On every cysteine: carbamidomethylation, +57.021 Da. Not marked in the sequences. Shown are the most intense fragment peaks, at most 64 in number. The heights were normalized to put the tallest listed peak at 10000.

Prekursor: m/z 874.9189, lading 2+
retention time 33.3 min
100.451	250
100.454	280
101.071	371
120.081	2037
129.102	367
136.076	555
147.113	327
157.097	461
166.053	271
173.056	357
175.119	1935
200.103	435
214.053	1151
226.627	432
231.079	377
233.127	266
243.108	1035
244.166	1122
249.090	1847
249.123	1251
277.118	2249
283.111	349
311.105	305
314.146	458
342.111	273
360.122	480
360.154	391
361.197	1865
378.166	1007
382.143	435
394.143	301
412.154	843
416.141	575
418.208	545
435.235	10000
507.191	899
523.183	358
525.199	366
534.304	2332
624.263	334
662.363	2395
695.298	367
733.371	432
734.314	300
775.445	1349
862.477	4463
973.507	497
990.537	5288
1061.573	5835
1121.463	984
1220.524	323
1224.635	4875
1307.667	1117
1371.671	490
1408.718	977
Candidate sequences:
1. FETM(ox)YAQSLQVPYR (prob. 0.99)
Elemental formula: C79H117N19O24S
Intensity explained: 82%
Backbone bonds with an ion: 11 of 13
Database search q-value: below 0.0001
Source protein: ATP-dependent translocase ABCB1 (Abcb1b, P06795)
Position in protein: 914-927
Measured neutral mass: 1747.823 Da
Interpreted peaks:
ion	m/z
Q immonium	101.071
F immonium	120.081
Y immonium	136.076
y1	175.119
internal AQ	200.103
internal TM(ox)-H2O	231.079
internal TM(ox)	249.090
a2	249.123
b2	277.118
internal M(ox)Y-CO	283.111
internal M(ox)Y	311.105
b3-H2O	360.154
b3	378.166
internal M(ox)YA	382.143
internal TM(ox)Y-H2O	394.143
internal TM(ox)Y	412.154
y3-NH3	418.208
y3	435.235
b4-H2O	507.191
b4	525.199
y4	534.304
b5-CH4SO	624.263
y5	662.363
b6-CH4SO	695.298
y6	775.445
y7	862.477
y8-NH3	973.507
y8	990.537
y9	1061.573
y10	1224.635
y11-CH4SO	1307.667
y11	1371.671
y12-CH4SO	1408.718

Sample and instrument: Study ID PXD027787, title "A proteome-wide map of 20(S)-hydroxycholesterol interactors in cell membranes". The sample derives from Mus musculus. Sample conditions: strain: NIH3T3; material: cell lysate; extract: biotinylated 20(S)-hydroxycholesterol probe pulldown. The proteins had been digested by trypsin. The peptide ions were fragmented by HCD.